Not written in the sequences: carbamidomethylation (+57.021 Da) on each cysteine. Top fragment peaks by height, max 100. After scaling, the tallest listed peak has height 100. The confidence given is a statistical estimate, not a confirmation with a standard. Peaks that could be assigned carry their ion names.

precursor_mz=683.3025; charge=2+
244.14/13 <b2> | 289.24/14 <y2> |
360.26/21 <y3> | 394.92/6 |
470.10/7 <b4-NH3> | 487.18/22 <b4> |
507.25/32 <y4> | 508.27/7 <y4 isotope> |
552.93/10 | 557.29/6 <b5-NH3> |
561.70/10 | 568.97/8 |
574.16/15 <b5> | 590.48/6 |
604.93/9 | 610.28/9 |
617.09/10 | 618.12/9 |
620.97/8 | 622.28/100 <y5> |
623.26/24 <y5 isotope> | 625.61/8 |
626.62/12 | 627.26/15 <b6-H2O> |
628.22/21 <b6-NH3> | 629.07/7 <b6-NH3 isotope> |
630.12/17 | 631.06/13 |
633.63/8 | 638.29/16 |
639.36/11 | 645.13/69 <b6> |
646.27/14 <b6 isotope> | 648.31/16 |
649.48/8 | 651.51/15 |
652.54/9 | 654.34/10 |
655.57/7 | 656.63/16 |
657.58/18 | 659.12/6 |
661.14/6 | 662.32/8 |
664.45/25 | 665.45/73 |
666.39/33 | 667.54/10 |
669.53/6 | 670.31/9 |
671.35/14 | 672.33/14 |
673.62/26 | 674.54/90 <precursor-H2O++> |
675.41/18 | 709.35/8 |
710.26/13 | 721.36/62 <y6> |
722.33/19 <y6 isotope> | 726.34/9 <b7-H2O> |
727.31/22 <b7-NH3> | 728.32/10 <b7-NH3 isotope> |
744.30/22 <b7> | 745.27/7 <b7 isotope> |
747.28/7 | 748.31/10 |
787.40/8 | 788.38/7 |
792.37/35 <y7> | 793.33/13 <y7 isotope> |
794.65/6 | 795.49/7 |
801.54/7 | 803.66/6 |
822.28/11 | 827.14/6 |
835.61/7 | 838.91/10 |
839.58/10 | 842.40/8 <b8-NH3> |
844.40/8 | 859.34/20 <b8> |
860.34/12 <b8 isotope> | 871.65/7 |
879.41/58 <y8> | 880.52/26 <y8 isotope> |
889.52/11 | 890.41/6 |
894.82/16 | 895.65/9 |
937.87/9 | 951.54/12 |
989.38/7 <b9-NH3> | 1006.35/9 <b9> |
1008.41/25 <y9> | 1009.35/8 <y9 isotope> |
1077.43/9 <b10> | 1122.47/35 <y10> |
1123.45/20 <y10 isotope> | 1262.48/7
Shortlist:
1. NENESAVDFANR (0.99)
Modifications: none
Formula: C55H84N18O23
Error: -3.8 ppm
Backbone bonds with an ion: 9 of 11
Neutral mass: 1364.590 Da

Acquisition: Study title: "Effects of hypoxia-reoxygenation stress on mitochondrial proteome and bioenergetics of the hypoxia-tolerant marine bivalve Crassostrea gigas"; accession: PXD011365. The sample was prepared from Magallana gigas. Sample details: material: gill mitochondria; extract: phosphoprotein-enriched mitochondrial proteins. The proteins had been digested by trypsin. Fragment tolerance: 0.5 m/z.